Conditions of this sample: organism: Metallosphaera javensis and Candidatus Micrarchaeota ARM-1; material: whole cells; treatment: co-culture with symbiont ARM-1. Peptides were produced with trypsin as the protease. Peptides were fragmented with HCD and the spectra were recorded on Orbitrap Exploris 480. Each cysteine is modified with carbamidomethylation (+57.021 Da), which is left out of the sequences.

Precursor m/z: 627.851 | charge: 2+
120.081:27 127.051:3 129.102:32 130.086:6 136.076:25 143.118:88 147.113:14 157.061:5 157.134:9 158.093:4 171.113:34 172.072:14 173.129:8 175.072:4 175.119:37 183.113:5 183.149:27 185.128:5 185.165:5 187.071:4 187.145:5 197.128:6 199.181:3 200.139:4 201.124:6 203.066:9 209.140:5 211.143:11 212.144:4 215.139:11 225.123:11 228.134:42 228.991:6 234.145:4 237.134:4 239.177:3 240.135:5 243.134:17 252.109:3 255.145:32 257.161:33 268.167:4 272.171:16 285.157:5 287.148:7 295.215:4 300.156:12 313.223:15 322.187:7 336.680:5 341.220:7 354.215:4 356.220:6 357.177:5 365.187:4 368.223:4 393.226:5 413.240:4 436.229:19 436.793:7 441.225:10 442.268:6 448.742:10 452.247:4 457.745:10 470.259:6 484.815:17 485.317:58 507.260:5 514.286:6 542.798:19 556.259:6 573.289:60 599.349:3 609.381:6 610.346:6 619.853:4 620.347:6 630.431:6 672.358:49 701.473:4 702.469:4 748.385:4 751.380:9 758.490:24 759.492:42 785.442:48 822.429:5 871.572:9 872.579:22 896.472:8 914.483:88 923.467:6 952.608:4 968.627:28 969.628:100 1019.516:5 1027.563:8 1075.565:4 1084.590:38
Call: GLGIELVHNFR
Estimated confidence: very strong
Modifications: none | Monoisotopic mass: 1253.6881 Da | Cleavages seen: 9 of 10 | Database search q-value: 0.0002
Peak annotations: y1 +R 175.119, y2 +F 322.187, y3 +N 436.229, y4 +H 573.289, y5 +V 672.358, y5(2+) 336.680, y6 +L 785.442, y6(2+) 393.226, y7 +E 914.483, y7(2+) 457.745, y8 +I 1027.563, y8(2+) 514.286, y9 +G 1084.590, y9(2+) 542.798, b2 +GL 171.113, b3 +G 228.134, b4 +I 341.220, b5 +E 470.259, y1-NH3 158.093, y4-NH3 556.259, y7-H2O 896.472, y7-H2O(2+) 448.742, b5-H2O 452.247, a2 143.118, a3 200.139, a4 313.223, a5 442.268, int(VH-CO) 209.140, int(IE-CO) 215.139, int(IE-H2O) 225.123, int(VH) 237.134, int(IE) 243.134, int(HN) 252.109, int(GIE) 300.156, int(IEL) 356.220, int(LGIE) 413.240, Imm-F 120.081